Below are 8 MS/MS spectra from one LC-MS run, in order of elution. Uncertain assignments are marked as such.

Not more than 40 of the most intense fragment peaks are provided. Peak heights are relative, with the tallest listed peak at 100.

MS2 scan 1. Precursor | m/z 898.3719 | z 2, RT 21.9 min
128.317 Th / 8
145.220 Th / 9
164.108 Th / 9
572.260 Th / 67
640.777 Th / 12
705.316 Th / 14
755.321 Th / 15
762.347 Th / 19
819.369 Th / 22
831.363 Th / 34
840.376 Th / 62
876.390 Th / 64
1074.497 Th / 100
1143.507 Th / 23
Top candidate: QSAGPNS[Phospho]PTGGGGGGGSGGTR
Est. probability: 90%
Modified residues: phosphorylation on S7
Chemical formula: C65H107N26O32P
Error: +0.6 ppm
Share of listed intensity explained: 71%
Annotated peaks: y15-H3PO4++ 572.260, y9+ 705.316, y18++ 755.321, y10+ 762.347, y11+ 819.369, y12+ 876.390, y14+ 1074.497, y15-H3PO4+ 1143.507

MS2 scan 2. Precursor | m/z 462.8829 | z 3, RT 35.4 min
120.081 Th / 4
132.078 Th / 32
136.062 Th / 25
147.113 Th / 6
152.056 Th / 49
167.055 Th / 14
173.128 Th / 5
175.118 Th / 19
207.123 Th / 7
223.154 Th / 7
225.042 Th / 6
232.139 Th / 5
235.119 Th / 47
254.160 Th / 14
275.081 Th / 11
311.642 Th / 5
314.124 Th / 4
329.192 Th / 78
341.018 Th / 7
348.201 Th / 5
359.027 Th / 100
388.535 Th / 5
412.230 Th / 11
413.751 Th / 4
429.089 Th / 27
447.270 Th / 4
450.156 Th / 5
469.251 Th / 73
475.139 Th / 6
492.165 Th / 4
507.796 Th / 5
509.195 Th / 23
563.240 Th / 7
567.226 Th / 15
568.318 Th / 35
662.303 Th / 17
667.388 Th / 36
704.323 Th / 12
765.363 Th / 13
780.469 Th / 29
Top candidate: NC[Carbamidomethyl]PHIVVGT[Phospho]PGR
Est. probability: 99%
Modified residues: carbamidomethylation on C2 and phosphorylation on T9
Chemical formula: C55H92N19O19PS
Error: -0.5 ppm
Share of listed intensity explained: 56%
Annotated peaks: y1+ 175.118, int. PH-CO 207.123, y2+ 232.139, int. PH 235.119, b2+ 275.081, b5++ 311.642, y3+ 329.192, int. PHI 348.201, y4-H3PO4+ 412.230, int. PHIV 447.270, y5-H3PO4+ 469.251, b4-NH3+ 492.165, y10-H3PO4++ 507.796, b4+ 509.195, y5+ 567.226, y6-H3PO4+ 568.318, y7-H3PO4+ 667.388, b6-NH3+ 704.323, y7+ 765.363, y8-H3PO4+ 780.469

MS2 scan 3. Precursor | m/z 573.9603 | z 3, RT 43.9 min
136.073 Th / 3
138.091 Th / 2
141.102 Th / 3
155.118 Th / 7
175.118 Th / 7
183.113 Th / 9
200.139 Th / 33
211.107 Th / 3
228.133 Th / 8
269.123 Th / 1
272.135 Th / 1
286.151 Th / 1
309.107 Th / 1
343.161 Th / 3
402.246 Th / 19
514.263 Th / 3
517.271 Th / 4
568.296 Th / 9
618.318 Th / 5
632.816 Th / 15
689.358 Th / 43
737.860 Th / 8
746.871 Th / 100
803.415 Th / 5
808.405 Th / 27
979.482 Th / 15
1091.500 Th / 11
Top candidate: NLDQM[Oxidation]KKQISDVER
Est. probability: 85%
Modified residues: oxidation on M5
Chemical formula: C70H122N22O26S
Error: -1.8 ppm
Share of listed intensity explained: 61%
Annotated peaks: y1+ 175.118, a2+ 200.139, b2-NH3+ 211.107, b2+ 228.133, y2-H2O+ 286.151, b3+ 343.161, y11++ 689.358, y12-H2O++ 737.860, y12++ 746.871, y13++ 803.415

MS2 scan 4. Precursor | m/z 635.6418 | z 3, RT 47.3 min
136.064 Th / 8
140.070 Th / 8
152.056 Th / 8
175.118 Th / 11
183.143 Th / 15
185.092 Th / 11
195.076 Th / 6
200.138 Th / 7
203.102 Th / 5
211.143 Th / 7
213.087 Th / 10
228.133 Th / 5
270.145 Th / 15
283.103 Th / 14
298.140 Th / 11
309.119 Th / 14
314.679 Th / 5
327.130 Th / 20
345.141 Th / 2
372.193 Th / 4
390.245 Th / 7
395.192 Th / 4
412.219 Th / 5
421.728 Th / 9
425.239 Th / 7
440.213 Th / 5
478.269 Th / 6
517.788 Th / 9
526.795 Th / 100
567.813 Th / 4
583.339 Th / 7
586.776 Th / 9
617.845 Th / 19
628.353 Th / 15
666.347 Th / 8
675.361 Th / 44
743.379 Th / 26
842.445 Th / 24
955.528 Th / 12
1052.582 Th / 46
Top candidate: ETNLDS[Phospho]LPLVDTHSKR
Est. probability: 99%
Modified residues: phosphorylation on S6
Chemical formula: C77H130N23O31P
Error: -0.3 ppm
Share of listed intensity explained: 75%
Annotated peaks: y1+ 175.118, int. NL-CO 200.138, a2+ 203.102, int. LP 211.143, b2-H2O+ 213.087, int. NL 228.133, y5++ 314.679, b3-H2O+ 327.130, b3+ 345.141, y6++ 372.193, y3+ 390.245, y7++ 421.728, int. PLVD 425.239, b4-H2O+ 440.213, y8++ 478.269, y9-H2O++ 517.788, y9++ 526.795, y10++ 583.339, y11-H3PO4++ 617.845, y5+ 628.353, y12-H3PO4++ 675.361, y6+ 743.379, y7+ 842.445, y8+ 955.528, y9+ 1052.582

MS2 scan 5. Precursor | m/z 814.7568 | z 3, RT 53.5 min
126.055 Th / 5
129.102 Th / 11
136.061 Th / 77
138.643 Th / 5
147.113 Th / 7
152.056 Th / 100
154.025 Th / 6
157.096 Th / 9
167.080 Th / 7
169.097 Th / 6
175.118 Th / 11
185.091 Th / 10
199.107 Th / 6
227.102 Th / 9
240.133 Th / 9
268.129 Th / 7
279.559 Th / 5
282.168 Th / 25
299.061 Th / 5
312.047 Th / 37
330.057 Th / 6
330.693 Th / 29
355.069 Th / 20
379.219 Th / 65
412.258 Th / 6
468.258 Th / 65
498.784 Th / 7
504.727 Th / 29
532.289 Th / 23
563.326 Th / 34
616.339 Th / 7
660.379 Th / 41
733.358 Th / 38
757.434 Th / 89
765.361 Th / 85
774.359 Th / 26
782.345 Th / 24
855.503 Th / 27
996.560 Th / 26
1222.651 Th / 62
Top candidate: S[Phospho]PTPPPTLHLVPEPAAPPPPPPR
Est. probability: 55%
Not ruled out: SPT[Phospho]PPPTLHLVPEPAAPPPPPPR, probability 30%; SPTPPPT[Phospho]LHLVPEPAAPPPPPPR, probability 5%
Annotated peaks (top candidate): b2-H3PO4+ 167.080, int. PA 169.097, y1+ 175.118, int. PT 199.107, int. PE 227.102, int. PAA 240.133, b3-H3PO4+ 268.129, y5++ 282.168, y6++ 330.693, y7++ 379.219, y10++ 498.784, b9++ 504.727, y5+ 563.326, y6+ 660.379, y7+ 757.434, y10+ 996.560, y12+ 1222.651

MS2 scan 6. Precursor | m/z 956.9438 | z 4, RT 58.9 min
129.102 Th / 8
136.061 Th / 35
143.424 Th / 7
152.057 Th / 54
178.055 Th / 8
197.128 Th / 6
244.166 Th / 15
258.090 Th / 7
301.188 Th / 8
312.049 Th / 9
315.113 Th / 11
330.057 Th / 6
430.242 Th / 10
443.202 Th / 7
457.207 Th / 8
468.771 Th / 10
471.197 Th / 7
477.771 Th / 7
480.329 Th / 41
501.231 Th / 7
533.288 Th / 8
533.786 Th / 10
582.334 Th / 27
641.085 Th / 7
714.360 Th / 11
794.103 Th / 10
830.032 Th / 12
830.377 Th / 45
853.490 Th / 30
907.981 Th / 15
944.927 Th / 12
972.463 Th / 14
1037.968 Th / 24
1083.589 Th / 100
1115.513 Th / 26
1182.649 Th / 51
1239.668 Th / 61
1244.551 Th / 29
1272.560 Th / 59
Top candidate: RPLLPFETEVGPC[Carbamidomethyl]GVGEASLDKADSEGSNS[Phospho]GGTWPK
Est. probability: 50%
Not ruled out: RPLLPFETEVGPC[Carbamidomethyl]GVGEASLDKADSEGSNSGGT[Phospho]WPK, probability 20%; RPLLPFETEVGPC[Carbamidomethyl]GVGEASLDKADSEGS[Phospho]NSGGTWPK, probability 15%
Annotated peaks (top candidate): y1-H2O+ 129.102, y2+ 244.166, int. PC[Carbamidomethyl] 258.090, int. GPC[Carbamidomethyl] 315.113, y3+ 430.242, b8-H2O++ 468.771, int. PC[Carbamidomethyl]GVG 471.197, b8++ 477.771, b4+ 480.329, b9-H2O++ 533.288, b9-NH3++ 533.786, y7-H3PO4+ 714.360, b7+ 853.490, y19-H3PO4++ 944.927, y10-H3PO4+ 972.463, y21-H3PO4++ 1037.968, b9+ 1083.589, b10+ 1182.649, b11+ 1239.668, y25-H3PO4++ 1244.551

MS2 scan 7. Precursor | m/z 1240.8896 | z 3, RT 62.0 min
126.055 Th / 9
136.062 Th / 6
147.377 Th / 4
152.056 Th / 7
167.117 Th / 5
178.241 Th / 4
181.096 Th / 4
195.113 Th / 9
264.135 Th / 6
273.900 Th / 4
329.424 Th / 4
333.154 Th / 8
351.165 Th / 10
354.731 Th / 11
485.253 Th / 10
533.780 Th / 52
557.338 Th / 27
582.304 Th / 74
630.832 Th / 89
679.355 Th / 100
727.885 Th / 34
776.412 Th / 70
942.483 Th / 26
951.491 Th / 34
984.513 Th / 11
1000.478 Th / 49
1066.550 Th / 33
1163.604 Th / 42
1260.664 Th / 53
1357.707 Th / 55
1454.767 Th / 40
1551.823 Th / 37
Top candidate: T[Phospho]LGSQSFNTSDSAMLTPPSS[Phospho]PPPPPPPGEEPATLR
Est. probability: 20%
Not ruled out: TLGSQS[Phospho]FNTSDSAMLTPPSS[Phospho]PPPPPPPGEEPATLR, probability 10%; TLGS[Phospho]QSFNTSDSAMLTPPSS[Phospho]PPPPPPPGEEPATLR, probability 10%; TLGSQSFNTSDSAMLT[Phospho]PPSS[Phospho]PPPPPPPGEEPATLR, probability 5%
Annotated peaks (top candidate): int. PP-CO 167.117, int. PP 195.113, y9++ 485.253, y10++ 533.780, y5+ 557.338, y11++ 582.304, y12++ 630.832, y13++ 679.355, y14++ 727.885, y15++ 776.412, y9-H2O+ 951.491, y19++ 1000.478, y10+ 1066.550, y11+ 1163.604, y12+ 1260.664, y13+ 1357.707, y14+ 1454.767, y15+ 1551.823

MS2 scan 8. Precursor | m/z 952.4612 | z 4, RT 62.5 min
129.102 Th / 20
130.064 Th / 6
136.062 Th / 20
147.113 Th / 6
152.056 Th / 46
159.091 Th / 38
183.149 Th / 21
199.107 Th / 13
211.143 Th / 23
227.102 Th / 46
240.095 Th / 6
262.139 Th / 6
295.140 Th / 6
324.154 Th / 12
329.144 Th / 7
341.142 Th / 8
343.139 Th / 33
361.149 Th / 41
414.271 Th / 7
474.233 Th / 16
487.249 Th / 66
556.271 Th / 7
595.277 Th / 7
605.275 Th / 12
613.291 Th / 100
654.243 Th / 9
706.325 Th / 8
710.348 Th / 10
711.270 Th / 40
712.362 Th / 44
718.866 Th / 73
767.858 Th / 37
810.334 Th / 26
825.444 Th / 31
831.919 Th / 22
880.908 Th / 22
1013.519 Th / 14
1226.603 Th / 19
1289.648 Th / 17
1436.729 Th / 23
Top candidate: SSWLMTSKPSALAQETSLGAPEPLSGEQLVGS[Phospho]PQDK
Est. probability: 90%
Modified residues: phosphorylation on S32
Chemical formula: C161H261N42O60PS
Error: +0.9 ppm
Share of listed intensity explained: 87%
Annotated peaks: y1-H2O+ 129.102, y1+ 147.113, immonium W 159.091, int. PL-CO 183.149, int. PE-CO 199.107, int. PL 211.143, int. PE 227.102, y2+ 262.139, int. PEP 324.154, int. AQE 329.144, int. PQD 341.142, b3-H2O+ 343.139, b3+ 361.149, b4+ 474.233, y4+ 487.249, y5-H3PO4+ 556.271, b5+ 605.275, y6-H3PO4+ 613.291, y5+ 654.243, b6+ 706.325, y6+ 711.270, y7-H3PO4+ 712.362, y14-H3PO4++ 718.866, y14++ 767.858, y7+ 810.334, y8-H3PO4+ 825.444, y16-H3PO4++ 831.919, y16++ 880.908, y12-H3PO4+ 1226.603, b12+ 1289.648, y14-H3PO4+ 1436.729

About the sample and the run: The sample was obtained from Homo sapiens. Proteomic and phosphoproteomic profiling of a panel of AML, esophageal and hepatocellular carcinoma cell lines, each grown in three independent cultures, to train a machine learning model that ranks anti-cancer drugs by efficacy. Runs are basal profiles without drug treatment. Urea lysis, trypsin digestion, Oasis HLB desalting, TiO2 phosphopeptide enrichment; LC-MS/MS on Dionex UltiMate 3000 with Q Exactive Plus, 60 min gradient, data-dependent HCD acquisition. The sample: material: cancer cell line. The protease used was trypsin. Instrument = Q Exactive Plus.